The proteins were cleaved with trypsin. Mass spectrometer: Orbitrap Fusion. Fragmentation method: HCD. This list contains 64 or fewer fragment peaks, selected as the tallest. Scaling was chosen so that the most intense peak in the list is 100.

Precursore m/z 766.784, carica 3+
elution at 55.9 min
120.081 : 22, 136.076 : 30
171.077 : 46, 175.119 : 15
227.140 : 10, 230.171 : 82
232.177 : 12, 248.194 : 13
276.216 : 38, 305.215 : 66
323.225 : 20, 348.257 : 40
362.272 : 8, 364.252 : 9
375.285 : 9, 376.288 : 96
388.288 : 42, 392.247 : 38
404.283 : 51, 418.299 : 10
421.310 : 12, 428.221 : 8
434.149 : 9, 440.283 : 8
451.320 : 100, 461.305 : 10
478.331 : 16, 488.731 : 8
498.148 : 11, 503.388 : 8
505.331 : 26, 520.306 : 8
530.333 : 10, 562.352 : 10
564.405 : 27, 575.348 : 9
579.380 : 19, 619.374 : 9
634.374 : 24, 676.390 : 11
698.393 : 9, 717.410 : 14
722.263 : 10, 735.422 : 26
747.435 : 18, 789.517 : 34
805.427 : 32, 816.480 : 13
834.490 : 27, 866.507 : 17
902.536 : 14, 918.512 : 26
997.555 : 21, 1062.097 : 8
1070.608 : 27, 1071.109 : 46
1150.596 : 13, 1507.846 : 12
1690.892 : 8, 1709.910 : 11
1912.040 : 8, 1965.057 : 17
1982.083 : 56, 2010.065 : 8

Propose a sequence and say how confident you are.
{"[TMTpro]-SLETVYLERNPLQK[TMTpro]": "near certain"}

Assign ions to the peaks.
y1 at 451.320; y2 at 579.380; y4 at 789.517; y6 2+ at 530.333; b1 at 392.247; b2 at 505.331; b3 at 634.374; b4 at 735.422; b5 at 834.490; b6 at 997.555; b9 2+ at 698.393; y2-NH3 at 562.352; b4-H2O at 717.410; b5-H2O at 816.480; a1 at 364.252; imm. Y at 136.076; cleaved tag at 305.215

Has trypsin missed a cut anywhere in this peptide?
1 (after R9).

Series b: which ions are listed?
b1, b2, b3, b4, b5, b6 and b9.

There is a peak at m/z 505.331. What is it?
m/z 505.331 is labelled b2, which refers to the first 2 residues (SL), charge 1+.